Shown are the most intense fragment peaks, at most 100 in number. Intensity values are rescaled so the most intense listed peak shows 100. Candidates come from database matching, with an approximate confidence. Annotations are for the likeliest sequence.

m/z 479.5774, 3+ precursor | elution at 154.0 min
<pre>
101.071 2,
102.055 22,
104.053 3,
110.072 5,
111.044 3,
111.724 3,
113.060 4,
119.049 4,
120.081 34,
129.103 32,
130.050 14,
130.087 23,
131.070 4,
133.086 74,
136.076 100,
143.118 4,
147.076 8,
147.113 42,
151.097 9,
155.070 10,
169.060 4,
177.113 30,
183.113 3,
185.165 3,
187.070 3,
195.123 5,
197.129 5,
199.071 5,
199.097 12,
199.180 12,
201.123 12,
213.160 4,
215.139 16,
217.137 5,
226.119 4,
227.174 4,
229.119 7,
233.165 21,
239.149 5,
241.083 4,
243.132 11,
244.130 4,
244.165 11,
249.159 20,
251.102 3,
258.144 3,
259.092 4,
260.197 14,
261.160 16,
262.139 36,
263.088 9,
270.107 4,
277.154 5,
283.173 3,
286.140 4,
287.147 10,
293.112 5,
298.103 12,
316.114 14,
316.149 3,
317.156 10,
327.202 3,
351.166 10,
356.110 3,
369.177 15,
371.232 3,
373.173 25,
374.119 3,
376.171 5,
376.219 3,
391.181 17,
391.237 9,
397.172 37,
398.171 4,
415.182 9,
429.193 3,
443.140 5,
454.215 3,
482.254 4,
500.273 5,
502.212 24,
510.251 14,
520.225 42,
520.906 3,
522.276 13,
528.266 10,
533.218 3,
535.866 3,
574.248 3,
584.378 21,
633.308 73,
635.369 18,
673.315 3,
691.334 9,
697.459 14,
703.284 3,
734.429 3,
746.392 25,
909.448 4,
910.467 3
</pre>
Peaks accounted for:
- y1, 147.113
- y2, 262.139
- y3, 391.181
- y4, 520.225
- y5, 633.308
- y5++, 317.156
- y6, 746.392
- y7, 909.448
- b2, 187.070
- b3, 316.114
- b4, 415.182
- b5, 528.266
- b6, 691.334
- y1-H2O, 129.103
- y1-NH3, 130.087
- y2-H2O, 244.130
- y3-H2O, 373.173
- y4-H2O, 502.212
- b2-H2O, 169.060
- b3-H2O, 298.103
- b4-H2O, 397.172
- b5-H2O, 510.251
- b6-H2O, 673.315
- a1, 102.055
- a5, 500.273
- int(VL-CO), 185.165
- int(II-CO), 199.180
- int(EV-CO), 201.123
- int(VL), 213.160
- int(IE-CO), 215.139
- int(II), 227.174
- int(EV), 229.119
- int(EE-H2O), 241.083
- int(IE), 243.132
- int(LY-CO), 249.159
- int(EE), 259.092
- int(LY), 277.154
- int(GEV), 286.140
- int(EED-H2O), 356.110
- int(EED), 374.119
- Y immonium, 136.076
Leading candidate: EGEVLYIIEEDK (confident)
Error: +1.5 ppm; Share of listed intensity explained: 58%; Bonds covered: 10 of 11; Protein match: Formin-binding protein 1-like (FNBP1L, Q5T0N5); Residues: 561-572; Organism: Homo sapiens; Residues whose order the peaks leave open: E1-G2

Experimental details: Sample from Homo sapiens. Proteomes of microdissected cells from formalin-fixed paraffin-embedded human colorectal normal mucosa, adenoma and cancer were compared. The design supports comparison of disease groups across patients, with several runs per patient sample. Digestion was done with trypsin. Fragmentation | HCD.